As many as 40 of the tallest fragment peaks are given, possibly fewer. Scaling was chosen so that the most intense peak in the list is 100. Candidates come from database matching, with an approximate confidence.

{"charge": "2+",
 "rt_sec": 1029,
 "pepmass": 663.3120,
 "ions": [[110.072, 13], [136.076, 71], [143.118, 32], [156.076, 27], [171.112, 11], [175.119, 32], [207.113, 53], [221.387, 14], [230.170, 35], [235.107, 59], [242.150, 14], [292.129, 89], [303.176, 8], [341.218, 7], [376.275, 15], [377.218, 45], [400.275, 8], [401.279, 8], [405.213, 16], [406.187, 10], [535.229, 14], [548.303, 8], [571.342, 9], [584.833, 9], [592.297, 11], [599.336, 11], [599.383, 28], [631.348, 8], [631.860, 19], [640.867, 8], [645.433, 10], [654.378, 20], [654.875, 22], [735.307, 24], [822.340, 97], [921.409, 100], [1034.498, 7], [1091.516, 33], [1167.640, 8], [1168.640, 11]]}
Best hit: YAGIVSAEEC[+57.0215]AR
Assignment confidence: firm, 99%
Runners-up: none
PTMs: carbamidomethylation on C10 | Calculated monoisotopic mass: 1324.6082 Da | Share of listed intensity explained: 70% | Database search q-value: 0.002 | Source protein: Glycine betaine/L-proline ABC transporter ATP-binding protein (DQK91_00750, A0A6P1ZPP9) | Measured neutral mass: 1324.609 Da
Assignments:
immonium Y	136.076
GI-CO internal	143.118
GI internal	171.112
y1	175.119
a2	207.113
b2	235.107
AGI internal	242.150
b3	292.129
AGIV internal	341.218
a4	377.218
b4	405.213
y3	406.187
y4	535.229
y6	735.307
y7	822.340
y8	921.409
y9	1034.498
y10	1091.516

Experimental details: The sample derives from Oceanidesulfovibrio marinus. Sample details: run type: fraction series; strain: CS1; material: cells. enzyme=trypsin. Acquired on Q Exactive Plus with HCD.